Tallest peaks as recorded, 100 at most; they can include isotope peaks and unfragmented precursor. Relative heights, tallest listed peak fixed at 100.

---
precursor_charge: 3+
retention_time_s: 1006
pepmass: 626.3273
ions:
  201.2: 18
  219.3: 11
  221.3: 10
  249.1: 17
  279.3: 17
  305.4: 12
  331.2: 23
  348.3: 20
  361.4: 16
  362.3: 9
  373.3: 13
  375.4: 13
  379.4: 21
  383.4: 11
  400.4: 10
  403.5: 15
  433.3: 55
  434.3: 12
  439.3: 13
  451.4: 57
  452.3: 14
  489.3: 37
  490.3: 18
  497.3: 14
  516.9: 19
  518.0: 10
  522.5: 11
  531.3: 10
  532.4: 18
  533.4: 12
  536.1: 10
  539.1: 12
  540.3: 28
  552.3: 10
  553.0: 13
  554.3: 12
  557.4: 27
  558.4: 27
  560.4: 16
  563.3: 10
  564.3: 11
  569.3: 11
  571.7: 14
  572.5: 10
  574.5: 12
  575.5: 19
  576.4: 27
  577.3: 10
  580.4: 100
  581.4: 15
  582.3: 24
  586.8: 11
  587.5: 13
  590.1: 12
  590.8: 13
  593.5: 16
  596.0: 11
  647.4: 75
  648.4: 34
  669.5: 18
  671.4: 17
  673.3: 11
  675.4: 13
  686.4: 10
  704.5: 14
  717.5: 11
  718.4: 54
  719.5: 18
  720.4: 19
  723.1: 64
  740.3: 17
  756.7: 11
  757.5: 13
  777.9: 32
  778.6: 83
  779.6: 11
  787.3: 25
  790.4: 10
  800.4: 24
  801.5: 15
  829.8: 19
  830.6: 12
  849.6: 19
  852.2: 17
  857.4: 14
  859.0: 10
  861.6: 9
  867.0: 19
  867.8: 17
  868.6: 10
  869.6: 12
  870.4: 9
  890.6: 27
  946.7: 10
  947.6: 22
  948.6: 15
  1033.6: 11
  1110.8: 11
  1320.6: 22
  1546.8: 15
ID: (+304.21)-QGLDTATEAEPERR
Assignment confidence: very strong, 99%
Molecular formula: C70[13C]7H129N24[15N]O29
Bond coverage: 8 of 13
Protein: Family with sequence similarity 83, member H (Fam83h, A0A0G2K8J4)
Peak assignments:
580.4 → y10 2+
723.1 → y13 2+
433.3 → b1
718.4 → b4
540.3 → y4-NH3
890.6 → b6
557.4 → y4
331.2 → y2
1320.6 → b10
379.4 → y6 2+
575.5 → a3
719.5 → b4 isotope
279.3 → y4 2+
852.2 → b13 2+
1546.8 → b12
757.5 → y6
587.5 → b9-H2O 2+
434.3 → b1 isotope
686.4 → y5

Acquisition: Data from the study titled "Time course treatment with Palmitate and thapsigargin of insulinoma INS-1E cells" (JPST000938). Taxonomy: Rattus rattus. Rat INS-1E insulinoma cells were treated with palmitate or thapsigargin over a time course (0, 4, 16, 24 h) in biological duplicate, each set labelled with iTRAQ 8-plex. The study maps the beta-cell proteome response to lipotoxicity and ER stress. Sample details: material: INS-1E insulinoma cells; strain: INS-1E. Digested with trypsin. Note that the data were acquired on LTQ Orbitrap Velos with CID fragmentation. Fragment tolerance: 0.5 m/z.